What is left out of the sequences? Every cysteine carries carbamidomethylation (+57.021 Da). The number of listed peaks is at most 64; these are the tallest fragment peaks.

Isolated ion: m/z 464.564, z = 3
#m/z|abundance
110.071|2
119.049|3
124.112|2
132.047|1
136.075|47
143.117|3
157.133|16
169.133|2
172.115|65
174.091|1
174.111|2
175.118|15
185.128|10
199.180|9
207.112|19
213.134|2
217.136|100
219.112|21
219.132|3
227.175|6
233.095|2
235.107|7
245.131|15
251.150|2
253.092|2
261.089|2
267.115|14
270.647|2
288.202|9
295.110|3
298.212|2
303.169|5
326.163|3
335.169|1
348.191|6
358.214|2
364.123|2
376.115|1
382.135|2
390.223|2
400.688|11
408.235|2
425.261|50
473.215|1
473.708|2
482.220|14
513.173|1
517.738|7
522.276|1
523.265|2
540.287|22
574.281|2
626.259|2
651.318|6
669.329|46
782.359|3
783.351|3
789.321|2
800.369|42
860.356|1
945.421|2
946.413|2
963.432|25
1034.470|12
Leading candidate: MILAYMEDHLR
Estimated confidence: 0.99
Modified residues: none
Monoisotopic mass: 1390.6737 Da
Intensity explained: 83%
Bond coverage: 9 of 10
Source protein: Receptor-type tyrosine-protein phosphatase-like N (PTPRN, Q16849)
Protein positions: 694-704
Observed mass: 1390.670 Da
Residues whose order the peaks leave open: M1-I2
Annotated peaks:
ion	m/z
a2	217.136
y3	425.261
imm Y	136.075
y5	669.329
y6	800.369
y7	963.432
y4	540.287
int AY-CO	207.112
int LA-CO	157.133
b2	245.131
y1	175.118
int YM-CO	267.115
y7^2	482.220
y8	1034.470
y6^2	400.688
int LA	185.128
y2	288.202
int IL-CO	199.180
int AY	235.107
y8^2	517.738
y5-H2O	651.318
int IL	227.175
int LAY	348.191
int YM	295.110
y5-H2O^2	326.163
y6-H2O	782.359
y6-NH3	783.351
int ME	261.089
y3-NH3	408.235
imm H	110.071
int HL	251.150
int EDH-H2O	364.123
int DH	253.092
y7-NH3	946.413
b3	358.214
y7-NH3^2	473.708
int ILA	298.212
y9^2	574.281
int EDH	382.135
y3^2	213.134
y7-H2O	945.421
y4^2	270.647
y4-NH3	523.265
int ME-CO	233.095
y4-H2O	522.276
y7-H2O^2	473.215
y5^2	335.169
int MEDH	513.173
int MED	376.115

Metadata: The biological material was derived from Homo sapiens. Ions fragmented via HCD.